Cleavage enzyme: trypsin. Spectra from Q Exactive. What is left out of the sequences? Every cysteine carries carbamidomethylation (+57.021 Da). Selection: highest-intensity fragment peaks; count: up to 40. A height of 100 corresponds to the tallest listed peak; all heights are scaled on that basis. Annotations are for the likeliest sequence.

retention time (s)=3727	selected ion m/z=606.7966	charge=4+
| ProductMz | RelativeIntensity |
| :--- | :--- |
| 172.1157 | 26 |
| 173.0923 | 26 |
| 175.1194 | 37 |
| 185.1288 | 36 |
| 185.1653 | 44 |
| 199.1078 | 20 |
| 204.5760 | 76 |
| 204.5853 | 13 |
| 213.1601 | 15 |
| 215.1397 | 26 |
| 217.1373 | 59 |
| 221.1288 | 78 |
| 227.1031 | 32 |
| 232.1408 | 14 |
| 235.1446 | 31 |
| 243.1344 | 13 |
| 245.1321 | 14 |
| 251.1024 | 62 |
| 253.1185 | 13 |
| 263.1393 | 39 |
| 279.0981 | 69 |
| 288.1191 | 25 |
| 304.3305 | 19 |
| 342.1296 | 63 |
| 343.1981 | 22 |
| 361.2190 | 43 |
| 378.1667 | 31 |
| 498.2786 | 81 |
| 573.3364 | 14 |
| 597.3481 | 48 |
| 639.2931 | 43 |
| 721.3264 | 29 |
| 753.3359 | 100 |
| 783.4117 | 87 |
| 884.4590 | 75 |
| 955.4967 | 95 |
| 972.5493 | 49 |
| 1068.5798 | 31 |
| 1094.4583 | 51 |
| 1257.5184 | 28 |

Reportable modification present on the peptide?
None.

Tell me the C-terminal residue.
R = arginine.

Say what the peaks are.
internal AT 173.0923, y1 175.1194, internal IA 185.1288, internal VI-CO 185.1653, internal PE-CO 199.1078, internal VI 213.1601, a2 217.1373, internal PE 227.1031, internal YV-CO 235.1446, b2 245.1321, internal DY-CO 251.1024, internal YV 263.1393, internal DY 279.0981, internal TGE 288.1191, internal PED 342.1296, internal IATG 343.1981, y3 361.2190, internal DYV 378.1667, y4 498.2786, y5 597.3481, b5 639.2931, b6 753.3359, y7 783.4117, y8 884.4590, y9 955.4967, y10 1068.5798, b9 1094.4583, b10 1257.5184

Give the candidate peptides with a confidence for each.
- MLQHENPEDYVIATGEVHSVR (99%)

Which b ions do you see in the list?
b2, b5, b6, b9 and b10.

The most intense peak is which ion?
At m/z 753.3359 the ion is b6, which denotes the first 6 residues (MLQHEN), charge 1+.

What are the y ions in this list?
y1, y3, y4, y5, y7, y8, y9 and y10.